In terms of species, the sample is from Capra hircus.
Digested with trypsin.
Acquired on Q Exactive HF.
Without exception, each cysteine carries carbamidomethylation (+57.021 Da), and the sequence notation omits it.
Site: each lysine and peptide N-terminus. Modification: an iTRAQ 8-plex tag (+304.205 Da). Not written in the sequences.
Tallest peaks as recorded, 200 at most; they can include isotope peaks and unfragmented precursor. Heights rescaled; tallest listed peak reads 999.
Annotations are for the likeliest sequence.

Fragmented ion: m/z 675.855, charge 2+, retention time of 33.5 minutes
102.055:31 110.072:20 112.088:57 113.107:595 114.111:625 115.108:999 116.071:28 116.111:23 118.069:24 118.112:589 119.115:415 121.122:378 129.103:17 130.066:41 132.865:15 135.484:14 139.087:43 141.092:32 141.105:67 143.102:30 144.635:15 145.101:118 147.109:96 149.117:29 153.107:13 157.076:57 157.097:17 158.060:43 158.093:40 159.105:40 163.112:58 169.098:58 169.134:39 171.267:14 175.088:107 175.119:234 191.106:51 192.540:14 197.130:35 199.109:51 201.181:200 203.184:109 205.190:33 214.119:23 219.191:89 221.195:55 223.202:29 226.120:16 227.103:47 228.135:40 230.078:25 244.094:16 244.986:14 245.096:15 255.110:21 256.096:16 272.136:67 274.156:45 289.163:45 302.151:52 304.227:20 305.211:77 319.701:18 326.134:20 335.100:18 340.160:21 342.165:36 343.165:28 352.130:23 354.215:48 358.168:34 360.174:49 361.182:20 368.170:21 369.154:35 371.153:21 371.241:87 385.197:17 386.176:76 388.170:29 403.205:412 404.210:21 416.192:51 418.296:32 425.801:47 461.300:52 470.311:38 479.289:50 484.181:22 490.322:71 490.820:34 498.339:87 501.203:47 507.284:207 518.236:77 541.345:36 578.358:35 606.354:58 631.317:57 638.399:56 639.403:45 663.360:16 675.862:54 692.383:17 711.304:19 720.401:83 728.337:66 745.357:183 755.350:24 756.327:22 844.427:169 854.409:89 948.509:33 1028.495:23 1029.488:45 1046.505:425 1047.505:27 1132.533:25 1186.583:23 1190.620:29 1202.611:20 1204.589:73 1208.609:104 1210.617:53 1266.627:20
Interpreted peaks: 112.09 [imm. R-NH3] | 113.11 [reporter] | 114.11 [reporter] | 115.11 [reporter] | 116.11 [reporter] | 118.11 [reporter] | 119.12 [reporter] | 121.12 [reporter] | 158.09 [y1-NH3] | 175.12 [y1] | 272.14 [y2-NH3] | 289.16 [y2] | 305.21 [cleaved tag] | 385.20 [y3-H2O] | 386.18 [y3-NH3] | 403.21 [y3] | 404.21 [y3 isotope] | 479.29 [a1] | 501.20 [y4-NH3] | 507.28 [b1] | 518.24 [y4] | 578.36 [a2] | 606.35 [b2] | 631.32 [y5] | 675.86 [precursor++] | 720.40 [b3] | 728.34 [y6-NH3] | 745.36 [y6] | 844.43 [y7] | 948.51 [b5]
Possible peptides:
- W(+15.99)VNLDNNR [0.90]
Theoretical neutral mass: 1349.6995 Da | Bonds covered: 7 of 7 | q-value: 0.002 | Protein's organism: Capra hircus | Measured neutral mass: 1349.695 Da | Order not shown by the fragments: none